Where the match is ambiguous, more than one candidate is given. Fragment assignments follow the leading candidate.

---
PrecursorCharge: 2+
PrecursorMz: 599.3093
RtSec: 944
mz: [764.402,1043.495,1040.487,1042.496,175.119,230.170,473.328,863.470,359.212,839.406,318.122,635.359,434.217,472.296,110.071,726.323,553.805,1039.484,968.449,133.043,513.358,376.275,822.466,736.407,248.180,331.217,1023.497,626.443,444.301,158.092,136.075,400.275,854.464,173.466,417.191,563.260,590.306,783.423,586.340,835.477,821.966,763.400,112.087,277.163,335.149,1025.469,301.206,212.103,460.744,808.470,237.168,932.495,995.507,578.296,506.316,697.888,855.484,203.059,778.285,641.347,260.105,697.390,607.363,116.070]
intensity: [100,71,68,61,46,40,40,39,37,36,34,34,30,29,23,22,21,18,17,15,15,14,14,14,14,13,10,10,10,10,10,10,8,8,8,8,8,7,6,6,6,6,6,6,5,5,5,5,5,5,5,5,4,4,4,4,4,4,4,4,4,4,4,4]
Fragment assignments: y1 +R (175.119) | y2 +C(cam) (335.149) | y3 +V (434.217) | y4 +E (563.260) | y5 +Y (726.323) | y6 +I (839.406) | b1 +(tmt)-E (359.212) | b2 +I (472.296) | b3 +Y (635.359) | b4 +E (764.402) | b5 +V (863.470) | b6 +C(cam) (1023.497) | y1-17 (158.092) | y2-17 (318.122) | y3-17 (417.191) | a1 (331.217) | a2 (444.301) | a3 (607.363) | a4 (736.407) | a5 (835.477) | a6 (995.507) | precursor-18^2 (590.306) | int VC(cam) (260.105) | imm(R-17) (112.087) | imm(C(cam)) (133.043) | imm(Y) (136.075) | intact tag (230.170)
Hits: {"(tmt)-EIYEVC(cam)R": 0.99}
Modified residues: a TMT 6/10/11-plex tag on the N-terminus and carbamidomethylation on C6
Share of listed intensity explained: 53%
Backbone bonds with an ion: 6 of 6
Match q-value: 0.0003

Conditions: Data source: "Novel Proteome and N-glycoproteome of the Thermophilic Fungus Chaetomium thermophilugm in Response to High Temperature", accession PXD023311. The specimen is from Thermochaetoides thermophila. Recorded for this sample: strain: CGMCC 3.17990; material: mycelium; medium: CCM medium; time: 3 days growth; temperature: 30, 50 and 55 °C mixed in one TMT set; fraction: 8. Protease for the digest: trypsin. Acquisition details: instrument Q Exactive Plus, fragmentation HCD.